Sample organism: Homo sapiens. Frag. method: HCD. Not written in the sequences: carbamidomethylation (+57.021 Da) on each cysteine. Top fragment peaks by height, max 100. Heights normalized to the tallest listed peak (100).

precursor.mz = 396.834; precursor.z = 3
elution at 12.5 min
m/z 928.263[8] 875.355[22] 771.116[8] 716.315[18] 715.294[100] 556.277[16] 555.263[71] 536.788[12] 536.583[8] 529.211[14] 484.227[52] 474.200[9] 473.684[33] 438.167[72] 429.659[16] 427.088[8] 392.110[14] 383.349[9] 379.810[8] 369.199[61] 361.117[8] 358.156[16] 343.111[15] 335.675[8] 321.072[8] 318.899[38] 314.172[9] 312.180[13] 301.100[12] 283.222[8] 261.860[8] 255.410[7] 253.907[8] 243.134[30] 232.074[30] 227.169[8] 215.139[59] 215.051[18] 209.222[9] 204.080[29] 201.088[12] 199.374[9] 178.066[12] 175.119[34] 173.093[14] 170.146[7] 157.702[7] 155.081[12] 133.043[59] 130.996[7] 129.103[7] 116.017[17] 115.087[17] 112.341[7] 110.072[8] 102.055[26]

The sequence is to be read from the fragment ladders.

The precursor's neutral mass is 1187.480 Da, given m/z 396.834 and charge 3+.

y-ion ladder, read starting at the C-terminus, from H2O plus a proton (19.018):
y1 175.119: +156.101 = R
y2 312.180: +137.061 = H
y3 369.199: +57.019 = G
y4 484.227: +115.028 = D
y5 555.263: +71.036 = A
y6 715.294: +160.031 = C(+57.02)
From the final y ion to the full peptide (MH+): 473.19 = an unresolved gap

b-ion ladder, read starting at the N-terminus, from a single proton (1.007):
b2 243.134: +242.127 = perhaps E + L/I, or K + N (order unknown)
b3 314.172: +71.038 = A
b4 474.200: +160.028 = C(+57.02)

That gives [gap 242.127]ACCADGHR; these steps do not settle the rest.

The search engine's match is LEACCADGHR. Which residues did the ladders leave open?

- LE: calculated 242.127, observed 242.127
Its calculated mass is 1187.481 Da, and the precursor gives 1187.480.

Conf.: 99%
Peak labels:
715.294	y6
438.167	y7++
555.263	y5
369.199	y3
215.139	a2
133.043	Imm-C(cam)
484.227	y4
175.119	y1
473.684	y8++
243.134	b2
232.074	internal AC
204.080	internal AC-CO
102.055	Imm-E
173.093	internal EA-CO
312.180	y2
201.088	internal EA
474.200	b4
314.172	b3
110.072	Imm-H
361.117	internal EAC